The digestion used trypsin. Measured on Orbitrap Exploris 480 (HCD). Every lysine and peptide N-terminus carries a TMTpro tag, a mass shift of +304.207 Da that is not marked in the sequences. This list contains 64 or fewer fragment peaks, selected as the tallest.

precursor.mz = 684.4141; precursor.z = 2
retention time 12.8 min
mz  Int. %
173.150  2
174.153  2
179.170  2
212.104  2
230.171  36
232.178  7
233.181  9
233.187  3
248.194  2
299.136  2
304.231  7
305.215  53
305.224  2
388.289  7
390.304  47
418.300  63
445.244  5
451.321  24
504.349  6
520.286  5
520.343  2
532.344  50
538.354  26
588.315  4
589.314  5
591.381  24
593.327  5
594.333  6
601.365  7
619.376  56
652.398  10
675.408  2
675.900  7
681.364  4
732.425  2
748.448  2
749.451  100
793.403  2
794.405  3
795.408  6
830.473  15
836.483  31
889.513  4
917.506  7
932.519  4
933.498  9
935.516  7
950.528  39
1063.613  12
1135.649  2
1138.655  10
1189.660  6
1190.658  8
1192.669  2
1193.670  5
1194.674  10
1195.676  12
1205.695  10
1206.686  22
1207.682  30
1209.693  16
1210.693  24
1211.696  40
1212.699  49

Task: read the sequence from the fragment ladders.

A neutral mass of 1366.814 Da follows from the precursor at m/z 684.4141 with charge 2+.

Series: y; read from: C-terminus; start: water plus a proton (19.018):
y1 451.321: +432.303 = K(+304.21)
y2 538.354: +87.033 = S
y3 652.398: +114.044 = N
y4 749.451: +97.053 = P
y5 836.483: +87.032 = S
y6 950.528: +114.045 = N
Mass difference, last y ion to MH+: 417.29 = L/I with the terminal +304.21

b series (read from the N-terminus; start 1.007, a proton):
b1 418.300: +417.293 = L/I with the terminal +304.21
b2 532.344: +114.044 = N
b3 619.376: +87.032 = S
b5 830.473: +211.097 = maybe N + P; order not shown
b6 917.506: +87.033 = S
MH+ - H2O - last b ion: 432.30 = K(+304.21)

Answer: the peptide is INSPNSK, with calculated mass 1366.807 Da. Telling L from I takes more than these masses.

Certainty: 99%
Identified fragments:
212.104 internal-PN
299.136 internal-NSP
305.215 whole tag
390.304 a1
418.300 b1
451.321 y1
504.349 a2
520.343 y2-H2O
532.344 b2
538.354 y2
591.381 a3
601.365 b3-H2O
619.376 b3
652.398 y3
675.408 parent-H2O^2
675.900 parent-NH3^2
732.425 y4-NH3
749.451 y4
830.473 b5
836.483 y5
889.513 a6
917.506 b6
932.519 y6-H2O
933.498 y6-NH3
950.528 y6